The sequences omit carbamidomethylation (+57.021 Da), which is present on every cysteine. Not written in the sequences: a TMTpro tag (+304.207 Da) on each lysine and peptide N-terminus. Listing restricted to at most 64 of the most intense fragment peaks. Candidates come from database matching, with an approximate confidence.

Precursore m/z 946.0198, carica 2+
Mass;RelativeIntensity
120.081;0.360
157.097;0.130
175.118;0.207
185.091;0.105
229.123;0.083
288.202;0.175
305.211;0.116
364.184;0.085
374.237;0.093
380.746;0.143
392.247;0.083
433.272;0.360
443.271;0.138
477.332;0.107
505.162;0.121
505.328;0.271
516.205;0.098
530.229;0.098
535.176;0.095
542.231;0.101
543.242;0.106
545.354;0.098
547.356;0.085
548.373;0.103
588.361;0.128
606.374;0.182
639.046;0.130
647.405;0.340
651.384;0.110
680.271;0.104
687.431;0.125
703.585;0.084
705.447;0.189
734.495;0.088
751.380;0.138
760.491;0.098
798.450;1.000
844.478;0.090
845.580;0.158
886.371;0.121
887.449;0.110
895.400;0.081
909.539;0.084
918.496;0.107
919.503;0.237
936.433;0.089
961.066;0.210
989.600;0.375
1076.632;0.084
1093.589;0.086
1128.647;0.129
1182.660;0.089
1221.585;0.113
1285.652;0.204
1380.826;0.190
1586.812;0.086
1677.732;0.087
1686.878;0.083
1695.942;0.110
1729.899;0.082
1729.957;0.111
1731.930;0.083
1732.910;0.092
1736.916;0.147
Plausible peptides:
1. SITVICDFYSLIR: 99%
Modified residues: only the fixed ones
Monoisotopic mass: 1890.0246 Da
Error: +0.3 ppm
Explained intensity: 35%
Backbone bonds with an ion: 8 of 12
Source protein: Inactive hydroxysteroid dehydrogenase-like protein 1 (HSDL1, Q3SXM5)
Order taken from the database: I5-D7, Y9-L11
Assignments:
mz,ion
175.118,y1
288.202,y2
651.384,y5
798.450,y6
1285.652,y10
392.247,b1
505.328,b2
606.374,b3
705.447,b4
1093.589,b7
588.361,b3-18
687.431,b4-18
477.332,a2
364.184,int YSL
120.081,immonium F

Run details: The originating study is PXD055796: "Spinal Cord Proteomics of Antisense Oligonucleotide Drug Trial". The sample material stems from Homo sapiens. Sample details: run type: fraction series; material: spinal cord tissue; extract: high-pH reversed-phase peptide fraction; fraction: 28. The digesting enzyme was trypsin. How were the spectra acquired? On Orbitrap Astral, using HCD.